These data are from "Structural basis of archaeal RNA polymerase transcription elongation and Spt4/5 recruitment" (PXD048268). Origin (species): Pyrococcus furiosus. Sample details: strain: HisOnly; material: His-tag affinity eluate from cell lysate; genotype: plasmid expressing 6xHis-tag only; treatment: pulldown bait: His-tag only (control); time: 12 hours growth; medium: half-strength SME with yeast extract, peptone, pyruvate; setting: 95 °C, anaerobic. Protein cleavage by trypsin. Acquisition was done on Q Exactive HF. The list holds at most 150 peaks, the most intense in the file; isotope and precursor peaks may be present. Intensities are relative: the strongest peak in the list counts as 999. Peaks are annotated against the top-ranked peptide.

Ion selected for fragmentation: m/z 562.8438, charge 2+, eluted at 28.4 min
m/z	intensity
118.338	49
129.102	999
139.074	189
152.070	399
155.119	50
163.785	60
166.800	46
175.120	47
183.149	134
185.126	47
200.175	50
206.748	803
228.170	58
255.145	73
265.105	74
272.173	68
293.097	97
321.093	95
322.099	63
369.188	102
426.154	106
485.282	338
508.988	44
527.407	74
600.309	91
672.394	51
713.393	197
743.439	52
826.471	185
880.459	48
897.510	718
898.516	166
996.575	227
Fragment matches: 175.120: y1 | 272.173: y2 | 485.282: y4 | 600.309: y5 | 713.393: y6 | 826.471: y7 | 897.510: y8 | 996.575: y9 | 228.170: b2 | 255.145: y2-17 | 369.188: y3-17 | 200.175: a2 | 898.516: y8 iso1
Interpretation: KVALLDVNPR
Probability correct: 0.99
Intensity explained: 40%; Backbone bonds with an ion: 8 of 9; From protein: Probable transcription termination protein NusA (nusA, Q8U0M7); Position in protein: 104-113; Taxon: Pyrococcus furiosus; Observed mass: 1123.673 Da; Order not shown by the fragments: V7-N8